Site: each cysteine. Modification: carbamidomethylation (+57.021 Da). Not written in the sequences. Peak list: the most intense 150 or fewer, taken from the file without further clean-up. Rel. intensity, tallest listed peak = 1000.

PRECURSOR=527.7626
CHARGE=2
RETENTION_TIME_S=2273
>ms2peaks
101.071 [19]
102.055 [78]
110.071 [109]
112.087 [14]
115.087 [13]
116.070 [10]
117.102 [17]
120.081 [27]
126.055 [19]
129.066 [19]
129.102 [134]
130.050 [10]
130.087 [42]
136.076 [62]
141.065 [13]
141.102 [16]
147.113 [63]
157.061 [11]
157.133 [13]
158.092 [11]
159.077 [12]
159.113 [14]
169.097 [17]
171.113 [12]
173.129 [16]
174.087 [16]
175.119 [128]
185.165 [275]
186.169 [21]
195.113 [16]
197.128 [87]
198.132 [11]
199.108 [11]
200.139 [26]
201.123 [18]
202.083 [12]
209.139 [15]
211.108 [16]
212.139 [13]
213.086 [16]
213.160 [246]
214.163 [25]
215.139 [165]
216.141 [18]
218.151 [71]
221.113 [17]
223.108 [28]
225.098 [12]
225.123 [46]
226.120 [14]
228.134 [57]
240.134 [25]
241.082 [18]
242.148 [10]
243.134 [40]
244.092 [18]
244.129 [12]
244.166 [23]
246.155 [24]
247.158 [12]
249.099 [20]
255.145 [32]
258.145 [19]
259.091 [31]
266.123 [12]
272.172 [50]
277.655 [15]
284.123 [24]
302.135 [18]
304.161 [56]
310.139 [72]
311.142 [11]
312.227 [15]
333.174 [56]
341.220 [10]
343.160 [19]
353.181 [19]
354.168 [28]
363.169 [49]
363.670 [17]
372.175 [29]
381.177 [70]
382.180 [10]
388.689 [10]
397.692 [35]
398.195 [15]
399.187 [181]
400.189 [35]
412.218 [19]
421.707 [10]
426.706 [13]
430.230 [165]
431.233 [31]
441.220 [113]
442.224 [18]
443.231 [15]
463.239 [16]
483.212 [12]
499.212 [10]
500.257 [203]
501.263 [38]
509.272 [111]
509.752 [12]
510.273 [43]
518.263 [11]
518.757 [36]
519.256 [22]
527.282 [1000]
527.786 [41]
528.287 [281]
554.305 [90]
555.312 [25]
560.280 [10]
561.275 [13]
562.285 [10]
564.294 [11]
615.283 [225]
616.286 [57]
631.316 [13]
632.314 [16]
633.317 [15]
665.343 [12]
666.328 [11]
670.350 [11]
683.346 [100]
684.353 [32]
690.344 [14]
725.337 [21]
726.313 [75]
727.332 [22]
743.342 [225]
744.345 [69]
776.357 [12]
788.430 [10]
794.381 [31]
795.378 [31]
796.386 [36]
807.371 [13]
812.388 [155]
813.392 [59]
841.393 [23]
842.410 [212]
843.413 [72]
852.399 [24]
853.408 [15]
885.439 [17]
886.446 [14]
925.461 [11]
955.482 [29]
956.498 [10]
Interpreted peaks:
mz,ion
102.055,a1
110.071,H immonium
112.087,R-17 immonium
158.092,y1-17
175.119,y1
215.139,a2
216.141,a2 isotope
225.123,b2-18
243.134,b2
277.655,y4^2
304.161,y2
333.174,y5-18^2
354.168,b3-18
372.175,b3
397.692,y6-18^2
398.195,y6-18^2 isotope
441.220,y3
442.224,y3 isotope
463.239,y7^2
483.212,b4-18
518.757,prec-18^2
519.256,prec-18^2 isotope
554.305,y4
555.312,y4 isotope
683.346,y5
684.353,y5 isotope
794.381,y6-18
795.378,y6-18 isotope
812.388,y6
813.392,y6 isotope
Ranked matches:
1) ELEELHER (prob. 0.99)
Precursor mass error: +1.5 ppm; Explained intensity: 21%; Bonds covered: 7 of 7; Neutral mass: 1053.511 Da; Order not shown by the fragments: none

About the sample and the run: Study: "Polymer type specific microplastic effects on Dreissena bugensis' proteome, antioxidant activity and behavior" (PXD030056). Sample from Dreissena rostriformis bugensis. Sample conditions: material: digestive gland. Proteins were subjected to digestion with trypsin. Instrument = Q Exactive HF-X.